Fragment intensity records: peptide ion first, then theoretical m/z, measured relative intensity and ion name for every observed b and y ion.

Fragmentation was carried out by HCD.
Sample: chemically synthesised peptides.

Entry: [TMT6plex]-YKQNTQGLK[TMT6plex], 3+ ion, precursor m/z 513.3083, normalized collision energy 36
546.381 → 100 y3
376.276 → 69 y1
521.328 → 50 b2
674.440 → 29 y4
489.360 → 20 y2
649.387 → 18 b3
763.430 → 14 b4
775.488 → 12 y5
432.742 → 9 b5^2
325.197 → 5 b3^2
864.478 → 4 b5
382.219 → 3 b4^2
889.530 → 3 y6
261.168 → 2 b2^2
245.184 → 1 y2^2

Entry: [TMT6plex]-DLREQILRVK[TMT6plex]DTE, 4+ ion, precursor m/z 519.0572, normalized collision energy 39
345.197 → 100 b1
577.010 → 92 y12^3
492.787 → 12 b6^2
436.245 → 11 b5^2
601.869 → 10 y8^2
730.420 → 10 y10^2
458.281 → 9 b2
545.327 → 9 y7^2
665.898 → 9 y9^2
307.695 → 6 b3^2
148.060 → 5 y1
549.329 → 5 b7^2
721.393 → 5 y4
820.461 → 4 y5
249.108 → 3 y2
372.216 → 3 b4^2
418.589 → 2 b8^3
488.785 → 2 y6^2
676.914 → 2 b9^2
539.316 → 1 y11^3
743.425 → 1 b4

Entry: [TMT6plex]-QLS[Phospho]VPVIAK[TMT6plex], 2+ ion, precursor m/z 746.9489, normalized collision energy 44
358.229 → 100 b1
376.276 → 72 y1
756.518 → 55 y5
330.236 → 51 y4^2
447.313 → 51 y2
560.397 → 35 y3
471.313 → 28 b2
659.465 → 6 y4
855.586 → 4 y6

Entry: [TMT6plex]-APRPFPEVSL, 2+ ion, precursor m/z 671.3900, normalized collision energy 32
512.792 → 100 b7^2
605.843 → 64 b9^2
562.327 → 60 b8^2
301.207 → 44 b1
219.134 → 40 y2
1041.573 → 20 y9
544.298 → 16 y5
399.745 → 14 b5^2
554.361 → 10 b3
1024.578 → 10 b7
132.102 → 8 y1
318.202 → 7 y3
1123.646 → 7 b8
448.271 → 5 b6^2
798.482 → 5 b5
788.419 → 3 y7

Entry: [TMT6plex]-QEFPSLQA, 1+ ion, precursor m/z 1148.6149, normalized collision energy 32
634.340 → 100 b3
487.271 → 95 b2
358.229 → 29 b1
818.425 → 23 b5
931.509 → 22 b6
515.282 → 16 y5
731.393 → 9 b4
662.351 → 6 y6
218.114 → 3 y2
331.198 → 2 y3

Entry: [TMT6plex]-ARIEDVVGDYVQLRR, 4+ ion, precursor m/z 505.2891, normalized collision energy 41
407.735 → 100 b5^2
592.827 → 95 b9^2
417.751 → 77 y6^2
175.119 → 53 y1
457.269 → 22 b6^2
336.219 → 19 y5^2
503.775 → 18 y8^2
350.221 → 15 b4^2
229.158 → 14 b2^2
535.314 → 14 b8^2
506.803 → 11 b7^2
602.844 → 11 y10^2
553.309 → 10 y9^2
660.357 → 10 y11^2
674.359 → 7 b10^2
572.363 → 6 y4
286.685 → 5 y4^2
301.207 → 5 b1
814.462 → 5 b5
444.304 → 4 y3
222.656 → 3 y3^2
331.220 → 3 y2
475.264 → 3 y7^2
1184.647 → 3 b9
521.283 → 2 y13^3
615.346 → 2 b14^3
671.431 → 2 y5
699.435 → 2 b4
724.878 → 2 y12^2
913.530 → 2 b6
781.420 → 1 y13^2
949.521 → 1 y7
1006.543 → 1 y8